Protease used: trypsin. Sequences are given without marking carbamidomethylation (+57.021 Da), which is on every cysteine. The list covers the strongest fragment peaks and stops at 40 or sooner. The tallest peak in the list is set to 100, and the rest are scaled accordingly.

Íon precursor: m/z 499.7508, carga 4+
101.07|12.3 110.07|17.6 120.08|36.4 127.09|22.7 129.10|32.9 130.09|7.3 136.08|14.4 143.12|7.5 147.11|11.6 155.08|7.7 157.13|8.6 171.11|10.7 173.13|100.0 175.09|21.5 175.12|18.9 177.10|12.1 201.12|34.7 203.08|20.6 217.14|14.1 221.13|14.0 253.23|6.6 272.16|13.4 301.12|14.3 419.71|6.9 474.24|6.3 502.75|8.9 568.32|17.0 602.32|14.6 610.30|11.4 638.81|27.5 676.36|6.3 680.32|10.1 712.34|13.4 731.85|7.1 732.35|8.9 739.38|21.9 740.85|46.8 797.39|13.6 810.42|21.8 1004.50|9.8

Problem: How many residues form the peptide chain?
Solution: Residues: 19.

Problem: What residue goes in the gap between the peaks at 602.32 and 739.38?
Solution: The step is 137.06; histidine (H) has residue mass 137.06 and matches it.

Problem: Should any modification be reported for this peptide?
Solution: The answer is no.

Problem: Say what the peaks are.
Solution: 173.13 [a(2)] | 740.85 [y(14)^2] | 120.08 [imm. F] | 201.12 [b(2)] | 638.81 [y(12)^2] | 739.38 [y(6)] | 810.42 [y(7)] | 175.09 [internal-AM-CO] | 203.08 [internal-AM] | 175.12 [y(1)] | 110.07 [imm. H] | 602.32 [y(5)] | 797.39 [y(15)^2] | 272.16 [b(3)] | 712.34 [y(13)^2] | 101.07 [imm. Q] | 610.30 [y(11)^2] | 171.11 [internal-VA] | 1004.50 [y(9)] | 502.75 [y(9)^2] | 732.35 [y(14)-H2O^2 iso1] | 143.12 [internal-VA-CO] | 731.85 [y(14)-H2O^2] | 474.24 [y(8)^2]

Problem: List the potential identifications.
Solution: TVAMIGFGSQGHAHAENLR [secure]